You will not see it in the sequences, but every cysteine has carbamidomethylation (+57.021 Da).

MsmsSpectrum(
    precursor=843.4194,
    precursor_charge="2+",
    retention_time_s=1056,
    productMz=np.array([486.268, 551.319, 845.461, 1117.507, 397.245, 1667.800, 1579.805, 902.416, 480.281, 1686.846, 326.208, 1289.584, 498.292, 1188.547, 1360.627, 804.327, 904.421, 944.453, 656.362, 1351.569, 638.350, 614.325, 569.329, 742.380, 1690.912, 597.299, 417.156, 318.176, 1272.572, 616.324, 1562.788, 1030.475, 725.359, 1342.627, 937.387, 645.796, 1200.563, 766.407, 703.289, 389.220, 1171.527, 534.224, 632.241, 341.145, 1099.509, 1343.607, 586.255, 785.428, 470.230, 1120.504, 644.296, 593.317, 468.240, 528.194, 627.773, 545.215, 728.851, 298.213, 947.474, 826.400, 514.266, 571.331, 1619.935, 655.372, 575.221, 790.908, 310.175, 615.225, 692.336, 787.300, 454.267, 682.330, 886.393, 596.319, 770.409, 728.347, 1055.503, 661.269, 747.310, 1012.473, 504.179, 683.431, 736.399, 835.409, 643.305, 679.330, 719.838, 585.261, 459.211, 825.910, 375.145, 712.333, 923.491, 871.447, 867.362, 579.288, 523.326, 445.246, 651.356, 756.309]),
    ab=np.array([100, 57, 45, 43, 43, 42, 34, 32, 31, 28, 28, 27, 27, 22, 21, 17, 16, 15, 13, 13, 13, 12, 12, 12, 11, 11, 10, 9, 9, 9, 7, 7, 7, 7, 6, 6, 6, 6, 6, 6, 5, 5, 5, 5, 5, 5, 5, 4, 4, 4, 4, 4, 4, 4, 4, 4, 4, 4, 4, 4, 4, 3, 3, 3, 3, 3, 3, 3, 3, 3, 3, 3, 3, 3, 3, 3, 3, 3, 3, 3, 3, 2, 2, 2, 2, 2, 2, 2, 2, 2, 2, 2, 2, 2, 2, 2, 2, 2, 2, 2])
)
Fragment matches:
m/z 318.18: y3 +GNK
m/z 486.27: y5 +PA
m/z 614.33: y6 +Q
m/z 742.38: y7 +Q
m/z 902.42: y8 +C
m/z 1030.48: y9 +Q
m/z 1117.51: y10 +S
m/z 1188.55: y11 +A
m/z 1289.58: y12 +T
m/z 1360.63: y13 +A
m/z 326.21: b3 +[+27.9949]-ALL
m/z 397.25: b4 +A
m/z 498.29: b5 +T
m/z 569.33: b6 +A
m/z 656.36: b7 +S
m/z 944.45: b9 +QC
m/z 1200.56: b11 +QQ
m/z 597.30: y6-NH3
m/z 725.36: y7-NH3
m/z 1171.53: y11-NH3
m/z 1272.57: y12-NH3
m/z 1342.63: y13-H2O
m/z 1343.61: y13-NH3
m/z 728.35: y14-H2O^2
m/z 728.85: y14-NH3^2
m/z 480.28: b5-H2O
m/z 551.32: b6-H2O
m/z 638.35: b7-H2O
m/z 766.41: b8-H2O
m/z 298.21: a3
m/z 417.16: int QCQ
m/z 545.22: int QCQQ
Match: [+27.9949]-ALLATASQCQQPAGNK 0.90
Molecular formula: C69H116N22O25S; Theoretical neutral mass: 1684.8203 Da; Mass error: +2.4 ppm; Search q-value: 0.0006; Species: Mus musculus; Order taken from the database: A1-L3, P12-A13, G14-K16

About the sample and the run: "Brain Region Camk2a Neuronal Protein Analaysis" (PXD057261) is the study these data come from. The sample under study is from Mus musculus. Experimental condition: extract: BONCAT-labelled protein enrichment (DBCO beads). The protease used was trypsin. Note that the instrument was timsTOF Pro.